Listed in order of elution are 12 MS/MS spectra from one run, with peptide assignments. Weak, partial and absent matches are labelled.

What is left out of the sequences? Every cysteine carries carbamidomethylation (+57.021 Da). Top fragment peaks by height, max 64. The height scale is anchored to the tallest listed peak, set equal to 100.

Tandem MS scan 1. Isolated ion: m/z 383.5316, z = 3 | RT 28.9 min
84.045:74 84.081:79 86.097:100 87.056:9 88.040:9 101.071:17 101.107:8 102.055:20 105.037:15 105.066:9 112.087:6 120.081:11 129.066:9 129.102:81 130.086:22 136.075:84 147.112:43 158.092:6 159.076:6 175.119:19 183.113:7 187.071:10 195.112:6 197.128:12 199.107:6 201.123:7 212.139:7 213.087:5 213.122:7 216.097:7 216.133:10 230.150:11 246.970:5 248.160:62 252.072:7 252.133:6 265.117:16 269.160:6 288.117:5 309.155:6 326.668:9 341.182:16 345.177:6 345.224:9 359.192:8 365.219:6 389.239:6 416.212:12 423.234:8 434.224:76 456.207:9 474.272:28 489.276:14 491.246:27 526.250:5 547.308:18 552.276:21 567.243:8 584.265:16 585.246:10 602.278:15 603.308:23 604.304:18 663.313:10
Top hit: KSEEQIGETK
Certainty: 0.99
Other candidates: none found
Molecular formula: C47H81N13O20
Bond coverage: 6 of 9
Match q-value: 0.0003
Neutral mass: 1147.573 Da
Stretches of unproven order: K1-S2, E4-Q5, G7-E8
Identified fragments:
84.045 74 imm. E-H2O
84.081 79 imm. K-NH3
86.097 100 imm. L/I
87.056 9 ?
88.040 9 ?
101.071 17 imm. Q
101.107 8 a1
102.055 20 imm. E
105.037 15 ?
105.066 9 ?
112.087 6 ?
120.081 11 ?
129.066 9 ?
129.102 81 y1-H2O
130.086 22 y1-NH3
136.075 84 ?
147.112 43 y1
158.092 6 ?
159.076 6 ?
175.119 19 ?
183.113 7 ?
187.071 10 ?
195.112 6 ?
197.128 12 ?
199.107 6 b2-NH3
201.123 7 ?
212.139 7 ?
213.087 5 ?
213.122 7 ?
216.097 7 ?
216.133 10 b2
230.150 11 y2-H2O
246.970 5 ?
248.160 62 y2
252.072 7 ?
252.133 6 ?
265.117 16 ?
269.160 6 ?
288.117 5 GET internal
309.155 6 ?
326.668 9 ?
341.182 16 ?
345.177 6 b3
345.224 9 ?
359.192 8 y3-H2O
365.219 6 ?
389.239 6 ?
416.212 12 y4-H2O
423.234 8 ?
434.224 76 y4
456.207 9 b4-H2O
474.272 28 ?
489.276 14 ?
491.246 27 ?
526.250 5 ?
547.308 18 y5
552.276 21 ?
567.243 8 ?
584.265 16 b5-H2O
585.246 10 b5-NH3
602.278 15 b5
603.308 23 ?
604.304 18 ?
663.313 10 ?

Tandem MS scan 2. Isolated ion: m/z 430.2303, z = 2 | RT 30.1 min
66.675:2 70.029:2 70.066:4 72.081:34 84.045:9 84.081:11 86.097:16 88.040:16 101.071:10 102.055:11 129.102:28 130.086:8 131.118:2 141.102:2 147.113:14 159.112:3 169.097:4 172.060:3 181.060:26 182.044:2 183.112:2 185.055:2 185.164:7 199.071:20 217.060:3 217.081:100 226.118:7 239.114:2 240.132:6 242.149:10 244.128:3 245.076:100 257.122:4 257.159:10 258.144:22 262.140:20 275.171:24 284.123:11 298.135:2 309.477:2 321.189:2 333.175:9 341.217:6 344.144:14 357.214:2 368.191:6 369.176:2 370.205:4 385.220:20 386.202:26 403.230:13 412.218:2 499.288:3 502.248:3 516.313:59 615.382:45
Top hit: DEVLQQK
Certainty: 0.99
Other candidates: none found
Molecular formula: C36H62N10O14
Bond coverage: 5 of 6
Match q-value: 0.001
Neutral mass: 858.446 Da
Stretches of unproven order: D1-E2
Identified fragments:
66.675 2 ?
70.029 2 ?
70.066 4 ?
72.081 34 imm. V
84.045 9 imm. E-H2O
84.081 11 imm. K-NH3
86.097 16 imm. L/I
88.040 16 a1
101.071 10 imm. Q
102.055 11 imm. E
129.102 28 y1-H2O
130.086 8 y1-NH3
131.118 2 ?
141.102 2 ?
147.113 14 y1
159.112 3 ?
169.097 4 ?
172.060 3 ?
181.060 26 ?
182.044 2 ?
183.112 2 ?
185.055 2 ?
185.164 7 ?
199.071 20 ?
217.060 3 ?
217.081 100 a2
226.118 7 ?
239.114 2 ?
240.132 6 ?
242.149 10 LQ internal
244.128 3 ?
245.076 100 b2
257.122 4 QQ internal
257.159 10 y2-H2O
258.144 22 y2-NH3
262.140 20 ?
275.171 24 y2
284.123 11 ?
298.135 2 ?
309.477 2 ?
321.189 2 ?
333.175 9 ?
341.217 6 VLQ internal
344.144 14 b3
357.214 2 ?
368.191 6 ?
369.176 2 ?
370.205 4 LQQ internal
385.220 20 y3-H2O
386.202 26 y3-NH3
403.230 13 y3
412.218 2 ?
499.288 3 y4-NH3
502.248 3 ?
516.313 59 y4
615.382 45 y5

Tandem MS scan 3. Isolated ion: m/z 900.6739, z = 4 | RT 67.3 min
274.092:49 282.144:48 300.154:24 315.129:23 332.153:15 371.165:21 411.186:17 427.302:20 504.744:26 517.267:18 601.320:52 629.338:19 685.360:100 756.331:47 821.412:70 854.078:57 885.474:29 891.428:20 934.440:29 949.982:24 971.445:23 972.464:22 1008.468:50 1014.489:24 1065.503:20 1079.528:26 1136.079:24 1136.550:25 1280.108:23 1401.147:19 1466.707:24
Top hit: EVAENQQNQSSDLEEEKGSQPAPAAESQSSLRR
Certainty: 0.90
Other candidates: none found
Molecular formula: C144H235N47O61
Bond coverage: 10 of 32
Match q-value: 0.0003
Neutral mass: 3598.666 Da
Stretches of unproven order: E1-A3, E4-Q7, N8-Q9, S10-E14, G18-Q20, P21-A22, P23-A24, A25-R33
Identified fragments:
274.092 49 ?
282.144 48 b3-H2O
300.154 24 b3
315.129 23 AEN internal
332.153 15 ?
371.165 21 NQQ internal
411.186 17 b4-H2O
427.302 20 ?
504.744 26 ?
517.267 18 y9++
601.320 52 y11++
629.338 19 ?
685.360 100 y13++
756.331 47 ?
821.412 70 y16++
854.078 57 ?
885.474 29 y17++
891.428 20 ?
934.440 29 y26+++
949.982 24 y18++
971.445 23 ?
972.464 22 ?
1008.468 50 ?
1014.489 24 y19++
1065.503 20 ?
1079.528 26 ?
1136.079 24 ?
1136.550 25 ?
1280.108 23 y24++
1401.147 19 y26++
1466.707 24 ?

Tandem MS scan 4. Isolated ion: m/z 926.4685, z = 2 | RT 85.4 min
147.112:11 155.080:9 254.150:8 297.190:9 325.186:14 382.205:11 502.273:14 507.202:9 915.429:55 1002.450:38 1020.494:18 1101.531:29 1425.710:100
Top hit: GQAGLPGGLVSPGSGDQAQR
Certainty: 0.90
Other candidates: none found
Molecular formula: C76H126N26O28
Bond coverage: 5 of 19
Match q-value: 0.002
Neutral mass: 1850.922 Da
Stretches of unproven order: G1-L5, P6-L9, P12-D16, Q17-R20
Identified fragments:
147.112 11 ?
155.080 9 PG internal
254.150 8 ?
297.190 9 ?
325.186 14 GLPG internal
382.205 11 ?
502.273 14 y4
507.202 9 ?
915.429 55 y9
1002.450 38 y10
1020.494 18 ?
1101.531 29 y11
1425.710 100 y15

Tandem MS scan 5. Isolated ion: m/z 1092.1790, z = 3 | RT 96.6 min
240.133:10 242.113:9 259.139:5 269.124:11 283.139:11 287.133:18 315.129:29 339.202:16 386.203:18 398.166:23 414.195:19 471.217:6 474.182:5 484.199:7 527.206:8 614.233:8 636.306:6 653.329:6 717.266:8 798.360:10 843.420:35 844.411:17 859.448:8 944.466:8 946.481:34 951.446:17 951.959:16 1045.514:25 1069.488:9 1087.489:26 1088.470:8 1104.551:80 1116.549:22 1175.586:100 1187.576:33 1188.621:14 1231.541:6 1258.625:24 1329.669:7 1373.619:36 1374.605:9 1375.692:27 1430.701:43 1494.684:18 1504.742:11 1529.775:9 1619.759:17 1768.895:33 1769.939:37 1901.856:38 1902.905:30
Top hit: AAGSPSSSDQDEKLPGQDESIAGTSEQNDILK
Certainty: 0.90
Other candidates: none found
Molecular formula: C133H216N38O58
Bond coverage: 10 of 31
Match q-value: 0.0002
Neutral mass: 3273.515 Da
Stretches of unproven order: A1-S4, P5-S6, S7-L14, P15-Q17, S20-I21, G23-T24, E26-K32
Identified fragments:
240.133 10 ?
242.113 9 GSP internal
259.139 5 a4
269.124 11 b4-H2O
283.139 11 PGQ internal
287.133 18 b4
315.129 29 ?
339.202 16 ?
386.203 18 ?
398.166 23 PGQD internal
414.195 19 ?
471.217 6 b6
474.182 5 PSSSD internal
484.199 7 ?
527.206 8 PGQDE internal
614.233 8 ?
636.306 6 ?
653.329 6 ?
717.266 8 ?
798.360 10 ?
843.420 35 ?
844.411 17 ?
859.448 8 y7
944.466 8 ?
946.481 34 y8
951.446 17 y18++
951.959 16 ?
1045.514 25 ?
1069.488 9 ?
1087.489 26 ?
1088.470 8 ?
1104.551 80 y10
1116.549 22 ?
1175.586 100 y11
1187.576 33 ?
1188.621 14 ?
1231.541 6 ?
1258.625 24 ?
1329.669 7 ?
1373.619 36 b14
1374.605 9 ?
1375.692 27 y13
1430.701 43 ?
1494.684 18 y28++
1504.742 11 y14
1529.775 9 ?
1619.759 17 y15
1768.895 33 ?
1769.939 37 ?
1901.856 38 ?
1902.905 30 ?
Probable second peptide in the scan: QADVPAAVTAAAATTPAAEDAAAK/2 at m/z 1091.56, with 315.13 = b3, 414.20 = b4, 843.42 = y9, 944.47 = y10, 1045.51 = y11, 1116.55 = y12, 1187.58 = y13, 1258.63 = y14, 1430.70 = y16, 1529.78 = y17, 1768.90 = y20

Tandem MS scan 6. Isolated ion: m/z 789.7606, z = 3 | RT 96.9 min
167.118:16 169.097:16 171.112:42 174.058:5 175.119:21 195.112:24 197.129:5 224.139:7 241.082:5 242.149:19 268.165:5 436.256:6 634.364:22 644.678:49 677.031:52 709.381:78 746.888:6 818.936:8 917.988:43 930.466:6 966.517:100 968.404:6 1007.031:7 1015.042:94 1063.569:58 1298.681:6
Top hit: GLAPPPPTSASSSLLSNRPPPPAR
Certainty: 0.90
Other candidates: none found
Molecular formula: C104H171N31O32
Bond coverage: 8 of 23
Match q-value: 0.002
Species: Macaca mulatta
Neutral mass: 2366.260 Da
Stretches of unproven order: G1-L2, P7-T8, S9-R18, P19-A23
Identified fragments:
167.118 16 PP-CO internal
169.097 16 AP internal
171.112 42 b2
174.058 5 ?
175.119 21 y1
195.112 24 PP internal
197.129 5 ?
224.139 7 b3-H2O
241.082 5 ?
242.149 19 b3
268.165 5 ?
436.256 6 b5
634.364 22 y6
644.678 49 ?
677.031 52 ?
709.381 78 y21+++
746.888 6 ?
818.936 8 y16++
917.988 43 y18++
930.466 6 ?
966.517 100 y19++
968.404 6 ?
1007.031 7 ?
1015.042 94 y20++
1063.569 58 y21++
1298.681 6 ?

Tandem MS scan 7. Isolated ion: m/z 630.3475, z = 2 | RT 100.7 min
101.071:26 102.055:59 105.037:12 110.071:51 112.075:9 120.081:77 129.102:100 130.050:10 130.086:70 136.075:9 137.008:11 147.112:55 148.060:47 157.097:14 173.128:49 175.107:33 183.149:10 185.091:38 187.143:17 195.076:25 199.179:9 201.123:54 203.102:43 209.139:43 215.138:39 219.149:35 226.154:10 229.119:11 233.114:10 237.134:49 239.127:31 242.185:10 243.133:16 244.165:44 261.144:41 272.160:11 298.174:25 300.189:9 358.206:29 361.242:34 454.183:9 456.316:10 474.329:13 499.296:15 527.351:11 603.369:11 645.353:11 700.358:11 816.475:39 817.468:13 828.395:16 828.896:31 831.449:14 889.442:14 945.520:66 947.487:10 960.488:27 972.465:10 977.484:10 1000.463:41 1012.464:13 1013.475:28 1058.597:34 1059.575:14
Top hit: SLVESVLSSPNK
Certainty: 0.98
Other candidates: none found
Molecular formula: C54H94N14O20
Bond coverage: 6 of 11
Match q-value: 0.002
Neutral mass: 1258.680 Da
Stretches of unproven order: S1-L2, S5-V6, L7-S9, P10-N11
Identified fragments:
101.071 26 ?
102.055 59 imm. E
105.037 12 ?
110.071 51 ?
112.075 9 ?
120.081 77 ?
129.102 100 y1-H2O
130.050 10 ?
130.086 70 y1-NH3
136.075 9 ?
137.008 11 ?
147.112 55 y1
148.060 47 ?
157.097 14 ?
173.128 49 a2
175.107 33 ?
183.149 10 ?
185.091 38 ?
187.143 17 ?
195.076 25 ?
199.179 9 ?
201.123 54 b2
203.102 43 ?
209.139 43 ?
215.138 39 ?
219.149 35 ?
226.154 10 ?
229.119 11 ?
233.114 10 ?
237.134 49 ?
239.127 31 ?
242.185 10 ?
243.133 16 ?
244.165 44 ?
261.144 41 ?
272.160 11 ?
298.174 25 ?
300.189 9 b3
358.206 29 y3
361.242 34 ?
454.183 9 ?
456.316 10 ?
474.329 13 ?
499.296 15 ?
527.351 11 ?
603.369 11 ?
645.353 11 y6
700.358 11 ?
816.475 39 ?
817.468 13 ?
828.395 16 ?
828.896 31 ?
831.449 14 y8
889.442 14 ?
945.520 66 ?
947.487 10 ?
960.488 27 y9
972.465 10 ?
977.484 10 ?
1000.463 41 ?
1012.464 13 ?
1013.475 28 ?
1058.597 34 ?
1059.575 14 y10

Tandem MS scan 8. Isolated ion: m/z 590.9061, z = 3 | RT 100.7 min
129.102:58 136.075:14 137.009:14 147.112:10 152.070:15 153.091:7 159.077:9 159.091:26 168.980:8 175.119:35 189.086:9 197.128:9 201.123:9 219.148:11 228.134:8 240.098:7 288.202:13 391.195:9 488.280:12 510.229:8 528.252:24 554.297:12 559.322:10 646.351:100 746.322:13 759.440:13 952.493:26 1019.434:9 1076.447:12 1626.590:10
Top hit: ESTDDFGSWSMHTDR
Certainty: 0.90
Other candidates: none found
Molecular formula: C73H103N21O29S
Bond coverage: 6 of 14
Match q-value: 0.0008
Neutral mass: 1769.696 Da
Stretches of unproven order: E1-F6, S8-W9, S10-M11, T13-D14
Identified fragments:
129.102 58 ?
136.075 14 ?
137.009 14 ?
147.112 10 ?
152.070 15 ?
153.091 7 ?
159.077 9 ?
159.091 26 imm. W
168.980 8 ?
175.119 35 y1
189.086 9 a2
197.128 9 ?
201.123 9 ?
219.148 11 ?
228.134 8 ?
240.098 7 ?
288.202 13 ?
391.195 9 y3
488.280 12 ?
510.229 8 y8++
528.252 24 y4
554.297 12 ?
559.322 10 ?
646.351 100 ?
746.322 13 y6
759.440 13 ?
952.493 26 ?
1019.434 9 y8
1076.447 12 y9
1626.590 10 ?

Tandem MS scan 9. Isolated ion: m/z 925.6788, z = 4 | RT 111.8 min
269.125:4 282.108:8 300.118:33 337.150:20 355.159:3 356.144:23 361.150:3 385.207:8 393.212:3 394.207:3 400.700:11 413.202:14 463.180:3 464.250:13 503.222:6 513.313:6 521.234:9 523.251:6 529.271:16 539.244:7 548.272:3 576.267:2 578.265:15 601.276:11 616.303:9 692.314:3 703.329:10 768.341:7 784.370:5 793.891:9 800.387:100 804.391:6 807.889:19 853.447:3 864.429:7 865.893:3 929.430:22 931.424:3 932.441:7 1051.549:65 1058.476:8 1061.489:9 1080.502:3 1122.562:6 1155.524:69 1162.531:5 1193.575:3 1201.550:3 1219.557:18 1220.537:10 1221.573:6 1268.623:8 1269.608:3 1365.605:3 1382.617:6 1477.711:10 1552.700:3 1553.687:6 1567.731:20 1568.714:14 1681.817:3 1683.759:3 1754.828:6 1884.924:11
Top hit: EPQPSPPAQETGYSTLAQSYPSDLPEEPSSPQER
Certainty: 0.99
Other candidates: none found
Molecular formula: C159H239N41O61
Bond coverage: 21 of 33
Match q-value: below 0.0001
Neutral mass: 3698.686 Da
Stretches of unproven order: E1-Q3, P4-S5, P6-A8, S14-L16, Q18-S19, P21-S22, P31-R34
Identified fragments:
269.125 4 ?
282.108 8 PSD-H2O internal
300.118 33 PSD internal
337.150 20 b3-H2O
355.159 3 b3
356.144 23 PEE internal
361.150 3 ?
385.207 8 ?
393.212 3 ?
394.207 3 PPAQ internal
400.700 11 y7++
413.202 14 PSDL internal
463.180 3 YPSD internal
464.250 13 ?
503.222 6 ?
513.313 6 ?
521.234 9 b5-H2O
523.251 6 PPAQE internal
529.271 16 y4
539.244 7 b5
548.272 3 ?
576.267 2 ?
578.265 15 y10++
601.276 11 ?
616.303 9 y5
692.314 3 y12++
703.329 10 y6
768.341 7 ?
784.370 5 y14++
793.891 9 ?
800.387 100 y7
804.391 6 b8
807.889 19 ?
853.447 3 ?
864.429 7 ?
865.893 3 y15++
929.430 22 y8
931.424 3 ?
932.441 7 b9
1051.549 65 ?
1058.476 8 y9
1061.489 9 b10
1080.502 3 ?
1122.562 6 ?
1155.524 69 y10
1162.531 5 b11
1193.575 3 ?
1201.550 3 b12-H2O
1219.557 18 b12
1220.537 10 ?
1221.573 6 ?
1268.623 8 y11
1269.608 3 ?
1365.605 3 b13-NH3
1382.617 6 b13
1477.711 10 ?
1552.700 3 b15-H2O
1553.687 6 b15-NH3
1567.731 20 y14
1568.714 14 ?
1681.817 3 ?
1683.759 3 b16
1754.828 6 b17
1884.924 11 ?

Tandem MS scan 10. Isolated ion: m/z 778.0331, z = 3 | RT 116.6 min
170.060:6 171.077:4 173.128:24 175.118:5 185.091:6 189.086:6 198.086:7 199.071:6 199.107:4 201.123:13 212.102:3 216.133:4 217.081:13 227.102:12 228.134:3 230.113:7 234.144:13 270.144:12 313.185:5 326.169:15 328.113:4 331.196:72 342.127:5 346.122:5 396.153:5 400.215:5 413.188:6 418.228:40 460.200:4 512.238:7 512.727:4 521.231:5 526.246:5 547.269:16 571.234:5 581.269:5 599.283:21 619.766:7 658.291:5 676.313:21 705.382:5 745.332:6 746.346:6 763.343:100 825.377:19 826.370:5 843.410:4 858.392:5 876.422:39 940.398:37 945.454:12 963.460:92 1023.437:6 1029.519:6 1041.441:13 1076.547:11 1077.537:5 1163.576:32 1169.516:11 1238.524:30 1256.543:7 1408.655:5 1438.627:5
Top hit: WPEVSPEDTQSLSLSEESPSK
Certainty: 0.99
Other candidates: none found
Molecular formula: C100H154N24O40
Bond coverage: 15 of 20
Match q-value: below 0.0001
Neutral mass: 2331.077 Da
Stretches of unproven order: W1-E3, V4-S5, P6-E7, S20-K21
Identified fragments:
170.060 6 ?
171.077 4 ?
173.128 24 SL-CO internal
175.118 5 ?
185.091 6 SP internal
189.086 6 DT-CO internal
198.086 7 ?
199.071 6 DT-H2O internal
199.107 4 PE-CO internal
201.123 13 SL internal
212.102 3 TQ-H2O internal
216.133 4 y2-H2O
217.081 13 DT internal
227.102 12 PE internal
228.134 3 ?
230.113 7 TQ internal
234.144 13 y2
270.144 12 ?
313.185 5 y3-H2O
326.169 15 PEV internal
328.113 4 EDT-H2O internal
331.196 72 y3
342.127 5 PED internal
346.122 5 EDT internal
396.153 5 ?
400.215 5 y4-H2O
413.188 6 b3
418.228 40 y4
460.200 4 ?
512.238 7 ?
512.727 4 ?
521.231 5 ?
526.246 5 ?
547.269 16 y5
571.234 5 PEDTQ internal
581.269 5 b5-H2O
599.283 21 b5
619.766 7 ?
658.291 5 ?
676.313 21 y6
705.382 5 ?
745.332 6 y7-H2O
746.346 6 ?
763.343 100 y7
825.377 19 b7
826.370 5 ?
843.410 4 ?
858.392 5 y16-H2O++
876.422 39 y8
940.398 37 b8
945.454 12 y9-H2O
963.460 92 y9
1023.437 6 b9-H2O
1029.519 6 ?
1041.441 13 b9
1076.547 11 y10
1077.537 5 ?
1163.576 32 y11
1169.516 11 b10
1238.524 30 b11-H2O
1256.543 7 b11
1408.655 5 ?
1438.627 5 b13-H2O

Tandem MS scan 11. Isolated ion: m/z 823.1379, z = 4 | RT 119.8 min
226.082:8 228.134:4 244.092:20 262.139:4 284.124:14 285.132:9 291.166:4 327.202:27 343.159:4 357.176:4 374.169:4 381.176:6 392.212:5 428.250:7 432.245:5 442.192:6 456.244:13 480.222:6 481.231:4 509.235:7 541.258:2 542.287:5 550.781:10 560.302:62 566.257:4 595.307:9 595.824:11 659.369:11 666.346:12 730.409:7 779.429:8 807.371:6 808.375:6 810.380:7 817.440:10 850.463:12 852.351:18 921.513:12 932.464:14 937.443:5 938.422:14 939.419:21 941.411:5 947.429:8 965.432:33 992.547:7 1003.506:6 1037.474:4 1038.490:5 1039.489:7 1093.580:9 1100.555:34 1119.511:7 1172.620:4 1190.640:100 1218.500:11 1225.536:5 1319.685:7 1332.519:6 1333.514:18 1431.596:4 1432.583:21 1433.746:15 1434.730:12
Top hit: FHTSTYDLPGPEGAGPFEASQPADSAVPATSGK
Certainty: 0.90
Other candidates: none found
Molecular formula: C145H213N37O51
Bond coverage: 14 of 32
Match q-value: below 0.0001
Neutral mass: 3288.522 Da
Stretches of unproven order: F1-H2, T3-D7, P9-G10, E12-Q21, P28-A29, S31-K33
Identified fragments:
226.082 8 ?
228.134 4 ?
244.092 20 ?
262.139 4 ?
284.124 14 GPE internal
285.132 9 b2
291.166 4 y3
327.202 27 ?
343.159 4 ?
357.176 4 PATS internal
374.169 4 PFE internal
381.176 6 PGPE internal
392.212 5 y4
428.250 7 ?
432.245 5 ?
442.192 6 PADSA internal
456.244 13 ?
480.222 6 ?
481.231 4 ?
509.235 7 PGPEGA internal
541.258 2 PADSAV internal
542.287 5 y6-H2O
550.781 10 y12++
560.302 62 y6
566.257 4 ?
595.307 9 ?
595.824 11 ?
659.369 11 y7
666.346 12 ?
730.409 7 y8
779.429 8 ?
807.371 6 ?
808.375 6 ?
810.380 7 ?
817.440 10 y9
850.463 12 ?
852.351 18 b7
921.513 12 ?
932.464 14 y10
937.443 5 a8
938.422 14 ?
939.419 21 ?
941.411 5 ?
947.429 8 b8-H2O
965.432 33 b8
992.547 7 ?
1003.506 6 y11
1037.474 4 y22++
1038.490 5 ?
1039.489 7 ?
1093.580 9 ?
1100.555 34 y12
1119.511 7 b10
1172.620 4 ?
1190.640 100 ?
1218.500 11 ?
1225.536 5 ?
1319.685 7 ?
1332.519 6 ?
1333.514 18 ?
1431.596 4 ?
1432.583 21 ?
1433.746 15 ?
1434.730 12 ?

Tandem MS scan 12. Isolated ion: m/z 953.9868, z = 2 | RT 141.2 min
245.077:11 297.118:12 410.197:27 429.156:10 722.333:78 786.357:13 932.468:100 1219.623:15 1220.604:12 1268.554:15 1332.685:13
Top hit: TGESTVLSSIPLPSEDFK
Certainty: 0.60
Other candidates: none of these (0.40)
Neutral mass: 1905.959 Da
Identified fragments:
245.077 11 ED internal
297.118 12 ?
410.197 27 ?
429.156 10 ?
722.333 78 y6
786.357 13 ?
932.468 100 y8
1219.623 15 y11
1220.604 12 ?
1268.554 15 ?
1332.685 13 y12

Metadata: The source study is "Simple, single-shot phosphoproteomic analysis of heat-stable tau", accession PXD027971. The study covers Macaca mulatta and Rattus norvegicus. Heat-stable (boiled, high salt, beta-mercaptoethanol) brain lysate; DTT or TCEP reduction, iodoacetamide alkylation, trypsin digestion, C18 desalting; total or TiO2-enriched phosphopeptides; nanoAcquity C18 140 min gradient, Q Exactive Plus, top-20 DDA HCD. enzyme=trypsin.